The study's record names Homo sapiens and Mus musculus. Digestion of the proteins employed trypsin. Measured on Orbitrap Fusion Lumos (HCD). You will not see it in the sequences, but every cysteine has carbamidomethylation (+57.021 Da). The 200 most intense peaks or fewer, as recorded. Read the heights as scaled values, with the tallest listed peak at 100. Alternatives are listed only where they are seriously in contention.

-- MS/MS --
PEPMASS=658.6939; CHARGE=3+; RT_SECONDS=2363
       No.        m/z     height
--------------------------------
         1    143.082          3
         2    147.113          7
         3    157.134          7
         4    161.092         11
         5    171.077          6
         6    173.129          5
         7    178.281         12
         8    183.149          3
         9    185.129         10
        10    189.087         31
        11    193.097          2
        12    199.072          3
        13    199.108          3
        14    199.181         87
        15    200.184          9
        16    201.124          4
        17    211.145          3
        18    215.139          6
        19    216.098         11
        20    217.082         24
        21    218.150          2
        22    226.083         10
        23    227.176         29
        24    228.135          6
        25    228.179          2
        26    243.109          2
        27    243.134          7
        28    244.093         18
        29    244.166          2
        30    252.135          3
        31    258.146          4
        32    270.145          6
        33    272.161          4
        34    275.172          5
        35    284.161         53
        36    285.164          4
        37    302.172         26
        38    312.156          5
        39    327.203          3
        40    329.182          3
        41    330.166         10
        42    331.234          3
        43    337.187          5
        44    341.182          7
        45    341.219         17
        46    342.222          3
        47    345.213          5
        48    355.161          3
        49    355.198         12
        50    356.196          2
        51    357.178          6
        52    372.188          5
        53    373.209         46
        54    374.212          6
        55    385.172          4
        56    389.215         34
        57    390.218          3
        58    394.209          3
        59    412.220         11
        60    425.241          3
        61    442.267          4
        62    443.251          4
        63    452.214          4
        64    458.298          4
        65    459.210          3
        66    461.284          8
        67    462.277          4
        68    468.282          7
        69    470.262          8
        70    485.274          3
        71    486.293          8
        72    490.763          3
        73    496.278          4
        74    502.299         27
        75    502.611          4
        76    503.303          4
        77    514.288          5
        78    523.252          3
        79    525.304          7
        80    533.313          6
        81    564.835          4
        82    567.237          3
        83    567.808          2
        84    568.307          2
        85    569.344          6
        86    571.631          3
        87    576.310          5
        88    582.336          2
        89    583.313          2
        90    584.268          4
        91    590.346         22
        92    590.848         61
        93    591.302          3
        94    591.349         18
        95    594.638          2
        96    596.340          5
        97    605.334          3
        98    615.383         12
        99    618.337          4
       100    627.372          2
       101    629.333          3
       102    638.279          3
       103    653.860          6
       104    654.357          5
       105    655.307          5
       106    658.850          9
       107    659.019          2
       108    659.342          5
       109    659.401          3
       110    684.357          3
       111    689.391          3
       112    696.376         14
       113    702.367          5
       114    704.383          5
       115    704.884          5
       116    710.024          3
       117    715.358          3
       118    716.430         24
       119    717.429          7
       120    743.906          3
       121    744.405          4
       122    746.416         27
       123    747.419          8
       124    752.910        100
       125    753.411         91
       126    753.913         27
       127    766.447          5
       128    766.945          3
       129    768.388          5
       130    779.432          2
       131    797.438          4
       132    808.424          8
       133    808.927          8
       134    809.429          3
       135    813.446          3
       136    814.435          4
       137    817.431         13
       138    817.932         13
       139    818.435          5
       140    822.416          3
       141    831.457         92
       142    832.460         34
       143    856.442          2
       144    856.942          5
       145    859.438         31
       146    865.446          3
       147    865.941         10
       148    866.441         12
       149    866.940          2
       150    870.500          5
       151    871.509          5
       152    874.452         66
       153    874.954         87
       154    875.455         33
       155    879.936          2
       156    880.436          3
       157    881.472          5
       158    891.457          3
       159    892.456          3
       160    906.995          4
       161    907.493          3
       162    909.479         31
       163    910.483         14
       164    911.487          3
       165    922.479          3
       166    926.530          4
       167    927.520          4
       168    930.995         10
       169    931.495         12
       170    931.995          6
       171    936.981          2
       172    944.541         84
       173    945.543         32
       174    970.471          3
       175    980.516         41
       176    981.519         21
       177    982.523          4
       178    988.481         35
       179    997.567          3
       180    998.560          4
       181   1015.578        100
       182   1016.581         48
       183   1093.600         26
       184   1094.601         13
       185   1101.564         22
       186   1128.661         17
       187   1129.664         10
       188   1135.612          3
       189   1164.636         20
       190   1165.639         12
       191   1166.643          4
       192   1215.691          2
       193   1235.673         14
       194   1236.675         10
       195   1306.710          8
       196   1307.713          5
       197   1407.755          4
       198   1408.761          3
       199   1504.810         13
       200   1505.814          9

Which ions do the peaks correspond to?
147.113	y1+
461.284	y4+
576.310	y5+
689.391	y6+
746.416	y7+
909.479	y8+
980.516	y9+
490.763	y9++
1093.600	y10+
1164.636	y11+
1235.673	y12+
618.337	y12++
1306.710	y13+
653.860	y13++
1407.755	y14+
704.383	y14++
1504.810	y15+
752.910	y15++
817.431	y16++
874.452	y17++
930.995	y18++
227.176	b2+
341.219	b3+
470.262	b4+
881.472	b9+
743.906	y15-H2O++
808.424	y16-H2O++
865.446	y17-H2O++
865.941	y17-NH3++
922.479	y18-NH3++
199.181	a2+
442.267	a4+
252.135	internal PTA-H2O
270.145	internal PTA
327.203	internal AAAI
341.182	internal PTAA
357.178	internal INE
412.220	internal PTAAA
525.304	internal PTAAAI
200.184	a2+ M+1
228.179	b2+ M+1
342.222	b3+ M+1
654.357	y13++ M+1
704.884	y14++ M+1
744.405	y15-H2O++ M+1
747.419	y7+ M+1
753.411	y15++ M+1
753.913	y15++ M+2
808.927	y16-H2O++ M+1
809.429	y16-H2O++ M+2
817.932	y16++ M+1
818.435	y16++ M+2
866.441	y17-NH3++ M+1
866.940	y17-NH3++ M+2
874.954	y17++ M+1
875.455	y17++ M+2
910.483	y8+ M+1
911.487	y8+ M+2
931.495	y18++ M+1
931.995	y18++ M+2
981.519	y9+ M+1
982.523	y9+ M+2
1094.601	y10+ M+1
1165.639	y11+ M+1
1166.643	y11+ M+2
1236.675	y12+ M+1
1307.713	y13+ M+1
1408.761	y14+ M+1
1505.814	y15+ M+1

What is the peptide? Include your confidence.
IINEPTAAAIAYGLDRTGK
Probability: 0.99
Probably mixed in: TSIAIDTIINQK (2+, m/z 658.87): b2+ 189.087, y2+ 275.172, b3+ 302.172, b4+ 373.209, y3+ 389.215, b5+ 486.293, y4+ 502.299, y5+ 615.383, b7+ 702.367, y6+ 716.430, y7+ 831.457, y8+ 944.541, y9+ 1015.578, y10+ 1128.661, y11+ 1215.691